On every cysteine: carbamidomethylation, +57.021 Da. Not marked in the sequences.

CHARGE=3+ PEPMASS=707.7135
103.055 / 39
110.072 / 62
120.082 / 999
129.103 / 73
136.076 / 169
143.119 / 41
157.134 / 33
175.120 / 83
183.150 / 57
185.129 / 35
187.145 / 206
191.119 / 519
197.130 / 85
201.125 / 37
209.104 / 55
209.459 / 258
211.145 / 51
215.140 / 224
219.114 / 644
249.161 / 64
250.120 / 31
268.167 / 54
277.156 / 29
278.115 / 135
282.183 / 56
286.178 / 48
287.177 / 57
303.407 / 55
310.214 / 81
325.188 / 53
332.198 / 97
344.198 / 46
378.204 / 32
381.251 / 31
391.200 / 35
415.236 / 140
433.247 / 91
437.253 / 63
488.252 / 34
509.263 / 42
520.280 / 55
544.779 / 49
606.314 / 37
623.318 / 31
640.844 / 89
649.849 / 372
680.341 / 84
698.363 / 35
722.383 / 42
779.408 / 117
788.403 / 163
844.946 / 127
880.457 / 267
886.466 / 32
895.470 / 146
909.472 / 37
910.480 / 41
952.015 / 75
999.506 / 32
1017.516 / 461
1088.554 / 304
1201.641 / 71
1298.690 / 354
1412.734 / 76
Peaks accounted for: 175.120 [y1 +R] | 437.253 [y3 +YV] | 680.341 [y5 +NE] | 779.408 [y6 +V] | 880.457 [y7 +T] | 1017.516 [y8 +H] | 509.263 [y8++] | 1088.554 [y9 +A] | 544.779 [y9++] | 1201.641 [y10 +L] | 1298.690 [y11 +P] | 649.849 [y11++] | 1412.734 [y12 +N] | 788.403 [y13++ +Y] | 844.946 [y14++ +L] | 895.470 [y15++ +T] | 952.015 [y16++ +L] | 219.114 [b2 +FA] | 332.198 [b3 +L] | 433.247 [b4 +T] | 999.506 [y8-H2O] | 640.844 [y11-H2O++] | 698.363 [y12-NH3++] | 886.466 [y15-H2O++] | 415.236 [b4-H2O] | 191.119 [a2] | 157.134 [int. AL-CO] | 183.150 [int. PL-CO] | 185.129 [int. AL] | 187.145 [int. LT-CO] | 197.130 [int. LT-H2O] | 201.125 [int. TV] | 209.104 [int. AH] | 211.145 [int. PL] | 215.140 [int. LT] | 249.161 [int. LY-CO] | 250.120 [int. YN-CO] | 268.167 [int. ALT-H2O] | 277.156 [int. LY] | 278.115 [int. YN] | 282.183 [int. PLA] | 286.178 [int. ALT] | 325.188 [int. NPL] | 378.204 [int. TLY] | 391.200 [int. LYN] | 488.252 [int. LYNP] | 110.072 [H immonium] | 120.082 [F immonium] | 136.076 [Y immonium]
Assignment: FALTLYNPLAHTVNEYVR
Match probability: 99%
Calculated mass: 2120.1055 Da
Error: +6.2 ppm
Protein match: Alpha-mannosidase (LManII, Q8IPB7)
Location: 502-519
Precursor neutral mass: 2120.119 Da
Order not fixed by the main ion series: F1-A2, N14-E15, Y16-V17

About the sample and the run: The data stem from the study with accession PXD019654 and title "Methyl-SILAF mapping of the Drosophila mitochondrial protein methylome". The biological material was derived from Drosophila melanogaster. The proteins underwent trypsin digestion. The peptide ions were fragmented by HCD.